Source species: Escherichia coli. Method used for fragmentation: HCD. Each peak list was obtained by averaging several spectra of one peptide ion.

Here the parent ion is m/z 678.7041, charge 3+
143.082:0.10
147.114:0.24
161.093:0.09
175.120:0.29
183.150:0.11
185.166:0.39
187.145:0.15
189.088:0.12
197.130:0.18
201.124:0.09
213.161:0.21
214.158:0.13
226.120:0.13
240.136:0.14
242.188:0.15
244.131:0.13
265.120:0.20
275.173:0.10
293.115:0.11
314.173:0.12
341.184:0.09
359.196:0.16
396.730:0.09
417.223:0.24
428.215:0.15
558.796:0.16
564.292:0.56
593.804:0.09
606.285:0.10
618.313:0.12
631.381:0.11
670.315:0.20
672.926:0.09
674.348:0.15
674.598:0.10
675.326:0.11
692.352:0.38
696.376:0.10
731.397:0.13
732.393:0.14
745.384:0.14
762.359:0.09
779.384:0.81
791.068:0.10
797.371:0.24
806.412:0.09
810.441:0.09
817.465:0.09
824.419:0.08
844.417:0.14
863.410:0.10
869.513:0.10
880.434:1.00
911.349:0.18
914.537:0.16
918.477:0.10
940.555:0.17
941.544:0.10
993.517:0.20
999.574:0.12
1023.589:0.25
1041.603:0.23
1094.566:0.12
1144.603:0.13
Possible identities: {"LKVLNTEAATLTSQFNQR": "secure, 99%"}
Share of listed intensity explained: 54%
Bond coverage: 10 of 17
Protein: Dipeptidyl carboxypeptidase (dcp, P24171)
Species: Escherichia coli
Residues whose order the peaks leave open: L1-K2, V3-A8, N16-Q17
Peaks accounted for:
175.120: y1
417.223: y3
564.292: y4
692.352: y5
779.384: y6
880.434: y7
993.517: y8
1094.566: y9
242.188: b2
869.513: b8
940.555: b9
1041.603: b10
675.326: y5-NH3
762.359: y6-NH3
863.410: y7-NH3
1023.589: b10-H2O
143.082: internal AA
161.093: internal TS-CO
185.166: internal VL-CO
189.088: internal TS
213.161: internal VL
226.120: internal AAT-H2O
244.131: internal AAT
941.544: b9 isotope